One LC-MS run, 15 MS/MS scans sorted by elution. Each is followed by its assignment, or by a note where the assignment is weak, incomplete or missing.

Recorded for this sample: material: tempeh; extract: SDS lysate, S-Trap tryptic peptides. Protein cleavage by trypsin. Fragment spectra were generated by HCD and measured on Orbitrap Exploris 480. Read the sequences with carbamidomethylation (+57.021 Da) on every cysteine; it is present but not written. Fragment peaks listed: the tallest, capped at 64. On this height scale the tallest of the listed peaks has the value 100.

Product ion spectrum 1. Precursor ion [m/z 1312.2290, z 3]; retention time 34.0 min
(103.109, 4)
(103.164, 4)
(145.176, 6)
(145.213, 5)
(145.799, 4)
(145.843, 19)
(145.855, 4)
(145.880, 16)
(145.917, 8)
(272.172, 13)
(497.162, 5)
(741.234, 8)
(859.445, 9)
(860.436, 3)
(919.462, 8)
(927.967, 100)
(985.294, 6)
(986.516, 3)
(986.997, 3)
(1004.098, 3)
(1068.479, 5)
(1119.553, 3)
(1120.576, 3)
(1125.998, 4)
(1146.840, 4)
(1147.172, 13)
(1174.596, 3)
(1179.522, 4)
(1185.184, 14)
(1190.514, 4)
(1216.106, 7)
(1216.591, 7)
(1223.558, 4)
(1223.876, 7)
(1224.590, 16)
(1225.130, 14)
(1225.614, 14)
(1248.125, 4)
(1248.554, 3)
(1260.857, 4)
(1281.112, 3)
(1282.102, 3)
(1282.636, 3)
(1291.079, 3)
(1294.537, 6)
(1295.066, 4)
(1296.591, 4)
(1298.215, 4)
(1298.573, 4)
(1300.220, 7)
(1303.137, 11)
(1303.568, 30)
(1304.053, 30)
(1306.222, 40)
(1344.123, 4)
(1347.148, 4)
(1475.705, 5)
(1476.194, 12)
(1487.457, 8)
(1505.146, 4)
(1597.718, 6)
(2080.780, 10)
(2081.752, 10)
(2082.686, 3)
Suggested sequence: HEDDEDEDEEEDQPRPDHP[+15.9949]PQRPSRPEQQEPR [10%] / HEDDEDEDEEEDQPRPDHPP[+15.9949]QRPSRPEQQEPR [10%] / HEDDEDEDEEEDQPRPDHPPQRP[+15.9949]SRPEQQEPR [10%] / HEDDEDEDEEEDQPRPDHPPQRPSRP[+15.9949]EQQEPR [10%]
Same sequence; the site is what is uncertain.
Precursor neutral mass: 3933.665 Da
Fragment assignments, assuming the first: 927.97 [y15++]; 1306.22 [parent-H2O+++]; 1185.18 [y29+++]; 272.17 [y2]; 1476.19 [y24++ isotope]; 2080.78 [b17]; 859.45 [y14++]; 741.23 [b6]; 919.46 [y15-NH3++]; 1487.46 [b12]; 1216.11 [y20-NH3++]; 985.29 [b8]; 1597.72 [y26++]; 1475.71 [y24++]; 497.16 [b4]

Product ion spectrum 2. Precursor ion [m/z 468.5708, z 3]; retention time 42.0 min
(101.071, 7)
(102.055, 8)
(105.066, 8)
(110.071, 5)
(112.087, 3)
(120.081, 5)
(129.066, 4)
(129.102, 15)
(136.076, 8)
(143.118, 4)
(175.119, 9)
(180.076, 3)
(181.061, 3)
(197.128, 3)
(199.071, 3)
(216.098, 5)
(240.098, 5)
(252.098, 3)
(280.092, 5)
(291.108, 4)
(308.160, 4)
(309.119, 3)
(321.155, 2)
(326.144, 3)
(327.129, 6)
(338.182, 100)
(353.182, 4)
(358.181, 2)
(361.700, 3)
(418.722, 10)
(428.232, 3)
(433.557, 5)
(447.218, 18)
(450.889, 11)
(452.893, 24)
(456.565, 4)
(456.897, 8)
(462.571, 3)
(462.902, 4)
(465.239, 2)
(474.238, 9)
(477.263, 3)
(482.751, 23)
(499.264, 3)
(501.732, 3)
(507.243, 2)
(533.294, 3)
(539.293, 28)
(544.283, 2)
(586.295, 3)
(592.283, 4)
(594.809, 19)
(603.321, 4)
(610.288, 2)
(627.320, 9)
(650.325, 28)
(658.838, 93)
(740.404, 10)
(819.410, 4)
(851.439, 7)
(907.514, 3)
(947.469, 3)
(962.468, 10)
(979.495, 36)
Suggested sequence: none found
Precursor neutral mass: 1402.691 Da

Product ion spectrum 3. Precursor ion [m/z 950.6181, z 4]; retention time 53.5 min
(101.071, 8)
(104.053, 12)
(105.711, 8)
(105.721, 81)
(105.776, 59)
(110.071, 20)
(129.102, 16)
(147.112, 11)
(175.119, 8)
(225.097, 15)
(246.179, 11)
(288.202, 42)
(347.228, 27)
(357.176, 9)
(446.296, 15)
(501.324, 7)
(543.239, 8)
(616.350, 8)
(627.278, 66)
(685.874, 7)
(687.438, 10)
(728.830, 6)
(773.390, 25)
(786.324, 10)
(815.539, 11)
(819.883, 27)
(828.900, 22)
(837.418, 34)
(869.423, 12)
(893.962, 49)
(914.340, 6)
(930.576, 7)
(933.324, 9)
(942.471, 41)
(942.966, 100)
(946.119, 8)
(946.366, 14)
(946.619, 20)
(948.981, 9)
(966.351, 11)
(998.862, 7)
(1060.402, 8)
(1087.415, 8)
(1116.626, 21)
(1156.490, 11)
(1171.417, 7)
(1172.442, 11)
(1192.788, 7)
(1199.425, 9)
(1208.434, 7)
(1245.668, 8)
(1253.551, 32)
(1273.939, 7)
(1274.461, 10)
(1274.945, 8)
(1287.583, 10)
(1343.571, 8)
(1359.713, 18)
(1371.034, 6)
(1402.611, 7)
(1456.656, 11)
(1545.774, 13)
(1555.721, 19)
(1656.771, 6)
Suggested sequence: HSSSDDESSKPCCDLCMCTASMPPQCHCADIR [90%]
Cleavages seen: 10 of 31
Precursor neutral mass: 3798.443 Da
Fragment assignments: 627.28 [y10++]; 288.20 [y2]; 1253.55 [y10]; 946.62 [parent-NH3++++ isotope]; 110.07 [imm. H]; 225.10 [b2]; 946.37 [parent-NH3++++]; 104.05 [imm. M]; 1156.49 [y9]; 933.32 [b16++]; 1199.43 [b21-H2O++]; 175.12 [y1]; 1060.40 [b10]; 946.12 [parent-H2O++++]; 101.07 [imm. Q]; 998.86 [b17++]; 1208.43 [b21++]; 1171.42 [b30+++]; 1273.94 [b22++]; 914.34 [b24+++]

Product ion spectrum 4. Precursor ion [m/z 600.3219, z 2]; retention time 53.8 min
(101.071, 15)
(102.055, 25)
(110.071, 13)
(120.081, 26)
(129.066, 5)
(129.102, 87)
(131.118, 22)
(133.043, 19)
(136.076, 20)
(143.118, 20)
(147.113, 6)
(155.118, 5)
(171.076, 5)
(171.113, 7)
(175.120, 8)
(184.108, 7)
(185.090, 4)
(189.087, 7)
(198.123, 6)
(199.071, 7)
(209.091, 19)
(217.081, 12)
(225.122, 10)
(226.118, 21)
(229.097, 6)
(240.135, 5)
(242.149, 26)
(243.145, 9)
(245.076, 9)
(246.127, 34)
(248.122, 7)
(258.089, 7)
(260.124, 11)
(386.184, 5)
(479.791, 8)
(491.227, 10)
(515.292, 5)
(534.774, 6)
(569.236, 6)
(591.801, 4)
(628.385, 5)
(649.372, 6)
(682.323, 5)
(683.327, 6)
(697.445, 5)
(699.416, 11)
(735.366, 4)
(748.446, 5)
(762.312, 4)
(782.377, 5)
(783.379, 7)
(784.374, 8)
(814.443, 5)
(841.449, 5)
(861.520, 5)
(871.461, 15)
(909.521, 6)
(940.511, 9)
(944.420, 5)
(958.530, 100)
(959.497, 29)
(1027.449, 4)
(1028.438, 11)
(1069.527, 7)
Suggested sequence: LQSGDALRVPSG [90%]
Cleavages seen: 8 of 11
Precursor neutral mass: 1198.629 Da
Fragment assignments: 242.15 [b2]; 871.46 [y9]; 101.07 [imm. Q]; 699.42 [y7]; 260.12 [y3]; 225.12 [b2-NH3]; 940.51 [b9]; 1069.53 [y11-NH3]; 534.77 [y11-H2O++]; 515.29 [y5]; 814.44 [y8]; 841.45 [b8]; 628.39 [y6]; 591.80 [parent-NH3++]

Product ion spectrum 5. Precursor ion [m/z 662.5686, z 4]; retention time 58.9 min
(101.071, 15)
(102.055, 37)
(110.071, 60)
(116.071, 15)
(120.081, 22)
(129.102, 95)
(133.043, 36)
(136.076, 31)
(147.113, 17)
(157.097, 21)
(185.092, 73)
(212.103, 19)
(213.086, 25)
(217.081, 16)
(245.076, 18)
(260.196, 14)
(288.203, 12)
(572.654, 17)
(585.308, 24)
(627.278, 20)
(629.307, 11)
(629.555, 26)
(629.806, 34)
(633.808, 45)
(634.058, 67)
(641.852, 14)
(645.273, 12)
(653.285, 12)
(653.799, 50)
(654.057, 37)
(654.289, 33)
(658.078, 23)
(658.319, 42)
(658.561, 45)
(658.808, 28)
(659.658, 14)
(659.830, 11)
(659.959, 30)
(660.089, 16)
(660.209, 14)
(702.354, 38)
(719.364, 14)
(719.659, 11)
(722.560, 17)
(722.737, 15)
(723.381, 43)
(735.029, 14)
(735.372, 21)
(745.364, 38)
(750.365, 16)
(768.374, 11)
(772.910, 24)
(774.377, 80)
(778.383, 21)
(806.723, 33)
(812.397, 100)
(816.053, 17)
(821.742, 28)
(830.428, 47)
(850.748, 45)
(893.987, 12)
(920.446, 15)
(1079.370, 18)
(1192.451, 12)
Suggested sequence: DPNSESRSNDVYLPRDEAFGHLK as its M+1 isotope [80%] / DPNSESRSN[+0.9840]DVYLPRDEAFGHLK [5%]
The 1 Da shift has two readings: isotope or deamidation.
Precursor neutral mass: 2646.245 Da (M+1 peak)
Fragment assignments, assuming the first: 129.10 [y1-H2O]; 185.09 [a2]; 110.07 [imm. H]; 830.43 [y14++]; 723.38 [y12++]; 102.06 [imm. E]; 136.08 [imm. Y]; 213.09 [b2]; 585.31 [y10++]; 772.91 [y13++]; 120.08 [imm. F]; 147.11 [y1]; 641.85 [y11++]; 260.20 [y2]

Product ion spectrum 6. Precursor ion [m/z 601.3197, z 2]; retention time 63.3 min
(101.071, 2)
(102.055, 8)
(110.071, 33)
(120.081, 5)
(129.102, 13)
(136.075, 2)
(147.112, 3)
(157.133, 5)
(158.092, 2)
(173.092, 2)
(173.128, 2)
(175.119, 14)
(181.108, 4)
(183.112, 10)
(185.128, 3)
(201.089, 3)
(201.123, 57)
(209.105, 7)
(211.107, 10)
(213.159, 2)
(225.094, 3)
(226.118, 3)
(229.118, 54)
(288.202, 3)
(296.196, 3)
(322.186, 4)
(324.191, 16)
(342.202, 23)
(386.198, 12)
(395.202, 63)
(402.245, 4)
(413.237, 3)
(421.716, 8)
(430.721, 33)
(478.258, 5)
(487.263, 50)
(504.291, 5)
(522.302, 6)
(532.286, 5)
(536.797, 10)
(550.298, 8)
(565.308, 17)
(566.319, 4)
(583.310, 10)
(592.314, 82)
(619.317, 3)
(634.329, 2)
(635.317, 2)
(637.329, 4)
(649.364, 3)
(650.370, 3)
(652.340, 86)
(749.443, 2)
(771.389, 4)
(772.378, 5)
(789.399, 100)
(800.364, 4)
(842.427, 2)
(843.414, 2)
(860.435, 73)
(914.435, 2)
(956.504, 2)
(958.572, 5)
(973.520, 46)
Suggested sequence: EVLAHSYNLR [99%]
Cleavages seen: 9 of 9
Precursor neutral mass: 1200.625 Da
Fragment assignments: 789.40 [y6]; 652.34 [y5]; 592.31 [parent-H2O++]; 860.44 [y7]; 395.20 [y6++]; 201.12 [a2]; 229.12 [b2]; 487.26 [y8++]; 973.52 [y8]; 110.07 [imm. H]; 430.72 [y7++]; 342.20 [b3]; 565.31 [y4]; 324.19 [b3-H2O]; 175.12 [y1]; 386.20 [y6-H2O++]; 536.80 [y9++]; 211.11 [b2-H2O]; 102.06 [a1]; 550.30 [b5]; 421.72 [y7-H2O++]; 209.11 [internal AH]; 522.30 [a5]; 532.29 [b5-H2O]; 478.26 [y8-H2O++]; 772.38 [y6-NH3]; 157.13 [internal LA-CO]; 771.39 [y6-H2O]; 322.19 [internal LAH]; 402.25 [y3]; 181.11 [internal AH-CO]; 637.33 [b6]; 413.24 [b4]; 288.20 [y2]; 619.32 [b6-H2O]; 185.13 [internal LA]; 634.33 [y5-H2O]; 914.44 [b8]; 843.41 [y7-NH3]; 158.09 [y1-NH3]; 842.43 [y7-H2O]; 213.16 [internal VL]; 136.08 [imm. Y]; 635.32 [y5-NH3]

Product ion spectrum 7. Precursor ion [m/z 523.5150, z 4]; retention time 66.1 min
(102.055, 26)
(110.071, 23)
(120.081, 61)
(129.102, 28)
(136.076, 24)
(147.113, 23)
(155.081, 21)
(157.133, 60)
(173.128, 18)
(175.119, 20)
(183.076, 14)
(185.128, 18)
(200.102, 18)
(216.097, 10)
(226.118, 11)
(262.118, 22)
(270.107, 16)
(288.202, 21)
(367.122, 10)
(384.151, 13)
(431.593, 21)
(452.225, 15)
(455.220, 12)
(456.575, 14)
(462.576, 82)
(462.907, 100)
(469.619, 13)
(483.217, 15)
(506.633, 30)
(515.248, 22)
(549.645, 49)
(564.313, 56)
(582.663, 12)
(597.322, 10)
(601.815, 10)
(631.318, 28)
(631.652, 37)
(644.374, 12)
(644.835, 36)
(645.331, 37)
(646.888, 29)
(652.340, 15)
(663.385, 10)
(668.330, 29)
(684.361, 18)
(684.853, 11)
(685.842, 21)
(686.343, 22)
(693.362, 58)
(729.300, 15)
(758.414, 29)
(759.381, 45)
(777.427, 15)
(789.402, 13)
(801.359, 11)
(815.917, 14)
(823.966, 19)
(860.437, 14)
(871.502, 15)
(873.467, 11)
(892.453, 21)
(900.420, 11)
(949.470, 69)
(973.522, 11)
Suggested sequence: AQFNIFSKRPTFSN[+0.9840]GYGR [85%]
Cleavages seen: 7 of 17
Precursor neutral mass: 2090.031 Da
Fragment assignments: 120.08 [imm. F]; 759.38 [y13++]; 631.65 [y16+++ isotope]; 631.32 [y16+++]; 136.08 [imm. Y]; 686.34 [y12++ isotope]; 685.84 [y12++]; 175.12 [y1]; 200.10 [b2]; 452.23 [y4]; 815.92 [y14++]; 183.08 [b2-NH3]; 801.36 [y7]

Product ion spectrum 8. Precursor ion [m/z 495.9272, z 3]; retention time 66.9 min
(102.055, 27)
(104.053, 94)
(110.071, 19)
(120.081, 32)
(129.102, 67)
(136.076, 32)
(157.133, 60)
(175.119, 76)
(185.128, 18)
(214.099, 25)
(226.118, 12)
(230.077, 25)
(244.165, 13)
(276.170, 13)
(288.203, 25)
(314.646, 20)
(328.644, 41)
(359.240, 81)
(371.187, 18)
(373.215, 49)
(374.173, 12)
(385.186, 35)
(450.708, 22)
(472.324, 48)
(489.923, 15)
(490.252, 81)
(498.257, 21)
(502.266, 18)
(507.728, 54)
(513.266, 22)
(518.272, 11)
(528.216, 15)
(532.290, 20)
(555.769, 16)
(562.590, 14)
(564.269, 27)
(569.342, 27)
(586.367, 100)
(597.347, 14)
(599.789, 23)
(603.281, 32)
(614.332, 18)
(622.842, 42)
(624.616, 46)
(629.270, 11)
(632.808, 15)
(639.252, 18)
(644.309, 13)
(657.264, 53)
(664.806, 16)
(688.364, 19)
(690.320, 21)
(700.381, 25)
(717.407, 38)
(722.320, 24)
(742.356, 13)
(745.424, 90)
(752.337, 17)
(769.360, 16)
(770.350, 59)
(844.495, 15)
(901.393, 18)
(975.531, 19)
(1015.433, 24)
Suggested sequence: none found
Precursor neutral mass: 1484.760 Da

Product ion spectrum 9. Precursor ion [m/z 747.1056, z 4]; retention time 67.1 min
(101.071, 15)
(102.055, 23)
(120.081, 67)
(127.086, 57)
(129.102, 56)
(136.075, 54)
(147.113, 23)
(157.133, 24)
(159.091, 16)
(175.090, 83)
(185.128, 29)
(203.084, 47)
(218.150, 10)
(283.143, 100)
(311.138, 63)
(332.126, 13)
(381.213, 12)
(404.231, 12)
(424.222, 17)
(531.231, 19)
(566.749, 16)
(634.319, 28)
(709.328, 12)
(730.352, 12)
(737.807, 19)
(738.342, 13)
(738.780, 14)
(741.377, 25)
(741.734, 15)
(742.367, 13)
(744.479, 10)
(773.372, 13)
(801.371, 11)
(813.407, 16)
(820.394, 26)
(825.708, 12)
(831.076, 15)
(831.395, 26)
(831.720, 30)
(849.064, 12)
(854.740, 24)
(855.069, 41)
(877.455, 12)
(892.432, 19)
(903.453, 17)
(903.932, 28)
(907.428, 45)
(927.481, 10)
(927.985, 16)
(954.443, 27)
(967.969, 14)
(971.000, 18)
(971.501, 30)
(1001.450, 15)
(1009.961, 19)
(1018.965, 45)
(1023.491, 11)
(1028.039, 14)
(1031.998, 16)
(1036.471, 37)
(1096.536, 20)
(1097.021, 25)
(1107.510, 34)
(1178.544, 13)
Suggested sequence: TTQTANKAMETGKEGQEAAESWTEWAK as its M+2 isotope [85%]
Cleavages seen: 11 of 26
Precursor neutral mass: 2984.393 Da (M+2 peak)
Fragment assignments: 129.10 [y1-H2O]; 907.43 [y7]; 1018.97 [y18++]; 1036.47 [y8]; 1107.51 [y9]; 634.32 [y5]; 954.44 [y17++]; 820.39 [y6]; 147.11 [y1]; 102.06 [imm. E]; 1009.96 [y18-H2O++]; 159.09 [imm. W]; 101.07 [imm. Q]; 1178.54 [y10]; 332.13 [internal AME]; 404.23 [y3]; 709.33 [y12-H2O++]; 218.15 [y2]

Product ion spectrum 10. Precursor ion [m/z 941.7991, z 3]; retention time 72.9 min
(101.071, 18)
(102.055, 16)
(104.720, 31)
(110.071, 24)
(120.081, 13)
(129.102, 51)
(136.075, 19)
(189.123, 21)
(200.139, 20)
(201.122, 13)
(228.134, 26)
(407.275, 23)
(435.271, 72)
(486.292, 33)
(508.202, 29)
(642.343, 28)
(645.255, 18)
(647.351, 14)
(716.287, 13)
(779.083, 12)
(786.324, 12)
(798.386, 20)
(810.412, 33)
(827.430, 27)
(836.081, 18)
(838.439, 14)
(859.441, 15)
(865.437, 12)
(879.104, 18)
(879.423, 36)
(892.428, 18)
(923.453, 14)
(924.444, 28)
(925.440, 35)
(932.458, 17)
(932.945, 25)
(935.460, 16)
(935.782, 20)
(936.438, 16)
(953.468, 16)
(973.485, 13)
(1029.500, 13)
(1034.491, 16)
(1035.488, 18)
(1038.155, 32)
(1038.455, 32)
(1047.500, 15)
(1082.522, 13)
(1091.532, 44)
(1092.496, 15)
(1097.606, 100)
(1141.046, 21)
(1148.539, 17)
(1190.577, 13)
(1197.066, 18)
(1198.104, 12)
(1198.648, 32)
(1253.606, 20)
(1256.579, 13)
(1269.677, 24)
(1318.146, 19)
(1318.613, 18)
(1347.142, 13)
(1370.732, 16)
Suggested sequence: LDSQVYGDHTSQITKEHLEPNLEGL [60%]
Precursor neutral mass: 2822.375 Da
Fragment assignments: 1091.53 [b19++]; 642.34 [y6]; 110.07 [imm. H]; 1141.05 [y20++]; 189.12 [y2]; 1253.61 [b22++]; 935.78 [parent-H2O+++]; 1318.15 [b23++]; 136.08 [imm. Y]; 1197.07 [b21++]; 101.07 [imm. Q]; 102.06 [imm. E]; 973.49 [y17++]; 201.12 [a2]; 1082.52 [b19-H2O++]; 1190.58 [y21++]; 1347.14 [y24-NH3++]

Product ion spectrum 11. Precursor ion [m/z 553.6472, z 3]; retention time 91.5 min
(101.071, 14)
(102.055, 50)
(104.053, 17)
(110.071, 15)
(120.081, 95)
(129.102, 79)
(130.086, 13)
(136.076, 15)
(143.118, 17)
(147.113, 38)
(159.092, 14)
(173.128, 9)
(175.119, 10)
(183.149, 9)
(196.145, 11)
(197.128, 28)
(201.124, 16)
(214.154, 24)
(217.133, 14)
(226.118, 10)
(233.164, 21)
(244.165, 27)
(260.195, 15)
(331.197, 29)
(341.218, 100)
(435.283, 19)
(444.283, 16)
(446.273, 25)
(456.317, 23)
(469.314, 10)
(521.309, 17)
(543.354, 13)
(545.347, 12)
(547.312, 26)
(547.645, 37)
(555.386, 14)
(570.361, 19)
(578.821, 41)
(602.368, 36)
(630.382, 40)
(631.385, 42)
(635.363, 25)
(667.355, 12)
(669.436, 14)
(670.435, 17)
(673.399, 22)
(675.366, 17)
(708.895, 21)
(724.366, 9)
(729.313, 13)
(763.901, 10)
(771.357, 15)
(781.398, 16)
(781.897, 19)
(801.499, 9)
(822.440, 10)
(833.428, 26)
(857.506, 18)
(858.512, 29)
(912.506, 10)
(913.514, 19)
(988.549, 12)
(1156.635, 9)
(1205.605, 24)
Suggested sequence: QLFIDGDWKVPVLK as its M+1 isotope [95%]
Cleavages seen: 9 of 13
Precursor neutral mass: 1657.920 Da (M+1 peak)
Fragment assignments: 120.08 [imm. F]; 129.10 [y1-H2O]; 578.82 [y10++]; 147.11 [y1]; 547.65 [parent-H2O+++ isotope]; 547.31 [parent-H2O+++]; 635.36 [y11++]; 214.15 [a2]; 456.32 [y4]; 708.90 [y12++]; 435.28 [y7++]; 521.31 [y9++]; 260.20 [y2]; 555.39 [y5]; 101.07 [a1]; 159.09 [imm. W]; 130.09 [y1-NH3]; 1156.64 [y10]

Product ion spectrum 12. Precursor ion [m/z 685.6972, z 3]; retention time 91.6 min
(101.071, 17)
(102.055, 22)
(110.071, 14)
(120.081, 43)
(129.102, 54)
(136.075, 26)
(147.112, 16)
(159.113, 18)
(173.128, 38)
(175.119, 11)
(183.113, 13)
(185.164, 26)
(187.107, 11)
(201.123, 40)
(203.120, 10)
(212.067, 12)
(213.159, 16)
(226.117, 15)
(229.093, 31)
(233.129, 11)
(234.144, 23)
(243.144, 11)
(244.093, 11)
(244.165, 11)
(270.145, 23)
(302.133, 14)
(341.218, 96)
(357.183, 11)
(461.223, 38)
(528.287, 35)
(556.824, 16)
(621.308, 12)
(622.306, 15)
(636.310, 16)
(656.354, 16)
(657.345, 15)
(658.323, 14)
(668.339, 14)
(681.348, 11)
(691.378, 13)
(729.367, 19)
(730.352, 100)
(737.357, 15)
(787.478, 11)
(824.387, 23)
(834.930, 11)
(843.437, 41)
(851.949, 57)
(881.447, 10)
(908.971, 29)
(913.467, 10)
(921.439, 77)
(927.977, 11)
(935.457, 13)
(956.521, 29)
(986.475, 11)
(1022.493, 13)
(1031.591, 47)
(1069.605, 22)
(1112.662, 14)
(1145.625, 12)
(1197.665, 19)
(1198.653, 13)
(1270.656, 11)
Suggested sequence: LVQLCENENPNLRASAVK [40%]
Precursor neutral mass: 2054.070 Da
Fragment assignments: 341.22 [b3]; 129.10 [y1-H2O]; 185.16 [a2]; 1069.61 [y10]; 102.06 [imm. E]; 159.11 [y3++]; 101.07 [imm. Q]; 147.11 [y1]; 213.16 [b2]; 1198.65 [y11]

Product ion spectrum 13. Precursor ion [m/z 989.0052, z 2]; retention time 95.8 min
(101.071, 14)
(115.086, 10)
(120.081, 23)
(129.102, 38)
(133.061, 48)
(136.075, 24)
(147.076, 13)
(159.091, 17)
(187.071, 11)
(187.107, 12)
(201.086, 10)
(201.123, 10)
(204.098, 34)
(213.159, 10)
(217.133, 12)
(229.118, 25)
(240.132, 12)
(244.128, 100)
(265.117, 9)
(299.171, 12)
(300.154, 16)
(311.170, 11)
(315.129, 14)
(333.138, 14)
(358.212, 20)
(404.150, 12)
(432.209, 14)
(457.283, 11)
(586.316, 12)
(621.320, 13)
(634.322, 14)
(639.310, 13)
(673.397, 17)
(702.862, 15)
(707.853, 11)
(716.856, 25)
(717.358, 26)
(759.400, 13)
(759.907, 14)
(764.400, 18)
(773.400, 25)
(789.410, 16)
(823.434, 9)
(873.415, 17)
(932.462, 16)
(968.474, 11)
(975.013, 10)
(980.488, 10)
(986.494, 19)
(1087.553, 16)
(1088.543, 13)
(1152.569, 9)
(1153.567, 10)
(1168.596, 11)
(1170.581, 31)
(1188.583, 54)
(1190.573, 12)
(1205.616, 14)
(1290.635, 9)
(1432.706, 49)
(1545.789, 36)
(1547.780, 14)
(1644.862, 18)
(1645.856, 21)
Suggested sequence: YTIGSVDHITTPFIVEAN [99%]
Cleavages seen: 11 of 17
Precursor neutral mass: 1975.996 Da
Fragment assignments: 244.13 [internal GSV]; 1188.58 [b11]; 1432.71 [b13]; 133.06 [y1]; 1545.79 [b14]; 204.10 [y2]; 1170.58 [b11-H2O]; 717.36 [b13++ isotope]; 773.40 [b14++]; 716.86 [b13++]; 229.12 [internal VE]; 136.08 [imm. Y]; 120.08 [imm. F]; 1645.86 [b15 isotope]; 358.21 [internal PFI]; 986.49 [b9]; 764.40 [b14-H2O++]; 1644.86 [b15]; 873.42 [b8]; 789.41 [y7]; 1087.55 [b10]; 300.15 [internal TTP]; 432.21 [y4]; 315.13 [y3-H2O]; 634.32 [b12-H2O++]; 333.14 [y3]; 621.32 [b6]; 187.11 [internal SV]; 707.85 [b13-H2O++]; 187.07 [y2-NH3]; 968.47 [b9-H2O]; 457.28 [internal PFIV]; 201.09 [internal EA]; 201.12 [internal VE-CO]; 213.16 [internal IV]; 980.49 [parent-NH3++]; 265.12 [b2]

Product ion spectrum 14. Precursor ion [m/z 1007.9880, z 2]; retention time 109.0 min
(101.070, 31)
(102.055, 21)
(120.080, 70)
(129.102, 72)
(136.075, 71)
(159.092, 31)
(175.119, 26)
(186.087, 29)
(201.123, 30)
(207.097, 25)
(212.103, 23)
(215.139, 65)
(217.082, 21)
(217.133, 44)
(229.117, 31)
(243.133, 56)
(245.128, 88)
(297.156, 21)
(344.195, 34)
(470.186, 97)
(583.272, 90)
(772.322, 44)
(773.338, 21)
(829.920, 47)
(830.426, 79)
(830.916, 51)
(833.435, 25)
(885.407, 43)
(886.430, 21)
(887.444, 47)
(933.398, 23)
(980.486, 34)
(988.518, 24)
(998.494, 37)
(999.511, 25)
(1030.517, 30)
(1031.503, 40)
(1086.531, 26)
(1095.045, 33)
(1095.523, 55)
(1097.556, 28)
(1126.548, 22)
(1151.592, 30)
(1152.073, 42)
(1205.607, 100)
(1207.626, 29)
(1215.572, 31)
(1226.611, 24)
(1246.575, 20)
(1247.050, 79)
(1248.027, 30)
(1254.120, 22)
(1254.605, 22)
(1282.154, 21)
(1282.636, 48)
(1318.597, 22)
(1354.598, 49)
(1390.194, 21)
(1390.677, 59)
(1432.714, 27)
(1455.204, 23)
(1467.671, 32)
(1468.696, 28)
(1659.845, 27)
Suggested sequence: NPEEIPWGSTGADIIVEST [75%]
Precursor neutral mass: 2013.961 Da
Fragment assignments: 470.19 [b4]; 583.27 [b5]; 1354.60 [b13]; 1467.67 [b14]; 159.09 [imm. W]; 1432.71 [y14]; 207.10 [y2]; 212.10 [b2]; 102.06 [y1-H2O]

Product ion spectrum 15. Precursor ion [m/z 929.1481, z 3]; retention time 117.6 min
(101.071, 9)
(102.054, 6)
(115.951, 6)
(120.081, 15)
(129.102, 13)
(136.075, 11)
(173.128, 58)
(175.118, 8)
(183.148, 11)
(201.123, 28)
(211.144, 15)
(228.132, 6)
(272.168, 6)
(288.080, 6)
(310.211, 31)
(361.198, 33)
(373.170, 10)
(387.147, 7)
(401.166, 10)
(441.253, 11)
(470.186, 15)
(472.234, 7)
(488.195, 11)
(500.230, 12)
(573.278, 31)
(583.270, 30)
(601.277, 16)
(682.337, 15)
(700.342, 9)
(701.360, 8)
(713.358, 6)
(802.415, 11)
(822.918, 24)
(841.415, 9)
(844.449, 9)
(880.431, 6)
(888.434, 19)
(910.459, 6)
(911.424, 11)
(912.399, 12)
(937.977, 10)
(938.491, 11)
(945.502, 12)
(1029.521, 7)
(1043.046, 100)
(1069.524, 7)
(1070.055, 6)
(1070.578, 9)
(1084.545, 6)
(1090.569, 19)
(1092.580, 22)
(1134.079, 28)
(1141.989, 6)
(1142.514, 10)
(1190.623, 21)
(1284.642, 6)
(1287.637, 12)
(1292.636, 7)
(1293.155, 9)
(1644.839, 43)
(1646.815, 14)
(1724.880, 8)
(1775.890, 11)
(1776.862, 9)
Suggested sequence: TVGDDIVPLVMPFIEENITKPDWR as its M+1 isotope [90%]
Cleavages seen: 14 of 23
Precursor neutral mass: 2784.422 Da (M+1 peak)
Fragment assignments: 1043.05 [y17++]; 173.13 [a2]; 1644.84 [y13]; 361.20 [y2]; 310.21 [internal IVP]; 573.28 [y4]; 583.27 [b6-H2O]; 201.12 [b2]; 822.92 [y13++]; 1092.58 [y18++]; 888.43 [y14++]; 601.28 [b6]; 211.14 [internal PL]; 682.34 [b7-H2O]; 120.08 [imm. F]; 470.19 [b5-H2O]; 1287.64 [y10]; 183.15 [internal PL-CO]; 441.25 [internal PLVM]; 802.42 [y6]; 1775.89 [y14]; 488.20 [b5]; 373.17 [b4]; 937.98 [y15++]; 401.17 [internal GDDI]; 700.34 [b7]; 701.36 [y5]; 175.12 [y1]; 1292.64 [y22++]; 387.15 [internal VGDD]; 102.05 [imm. E]; 288.08 [internal GDD]; 228.13 [internal NI]